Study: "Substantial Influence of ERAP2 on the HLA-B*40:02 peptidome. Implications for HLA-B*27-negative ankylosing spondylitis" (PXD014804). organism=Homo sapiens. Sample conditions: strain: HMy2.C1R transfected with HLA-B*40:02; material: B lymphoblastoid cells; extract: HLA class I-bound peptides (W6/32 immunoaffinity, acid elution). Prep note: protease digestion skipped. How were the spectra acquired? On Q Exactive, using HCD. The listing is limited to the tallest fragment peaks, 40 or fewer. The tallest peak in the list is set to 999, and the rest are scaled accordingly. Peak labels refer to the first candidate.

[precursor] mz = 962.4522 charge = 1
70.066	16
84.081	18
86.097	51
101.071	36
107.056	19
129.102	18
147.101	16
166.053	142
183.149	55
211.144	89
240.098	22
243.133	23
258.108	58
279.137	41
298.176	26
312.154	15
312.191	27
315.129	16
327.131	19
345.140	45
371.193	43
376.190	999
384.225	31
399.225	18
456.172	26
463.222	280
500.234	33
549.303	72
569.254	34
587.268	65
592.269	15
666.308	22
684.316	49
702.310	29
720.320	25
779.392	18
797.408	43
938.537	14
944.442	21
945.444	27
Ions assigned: 166.053 is y1 | 279.137 is y2 | 376.190 is y3 | 463.222 is y4 | 592.269 is y5 | 720.320 is y6 | 243.133 is b2 | 371.193 is b3 | 500.234 is b4 | 587.268 is b5 | 684.316 is b6 | 797.408 is b7 | 312.191 is y3-64 | 399.225 is y4-64 | 702.310 is y6-18 | 569.254 is b5-18 | 666.308 is b6-18 | 779.392 is b7-18 | 944.442 is parent-18 | 183.149 is internal PI-28 | 211.144 is internal PI | 240.098 is internal EQ-18 | 258.108 is internal EQ | 298.176 is internal SPI | 327.131 is internal QES-18 | 345.140 is internal QES | 70.066 is imm(P) | 86.097 is imm(L/I) | 101.071 is imm(Q)
Proposed peptides:
1) IEQESPIM(+15.99) (0.99)
Monoisotopic mass: 961.4426 Da
Mass error: +2.4 ppm
Matched intensity: 90%
Protein match: ADP-ribosylation factor GTPase-activating protein 3 (ARFGAP3, Q9NP61)
Position in protein: 327-334
Neutral mass: 961.445 Da
Stretches of unproven order: I1-E2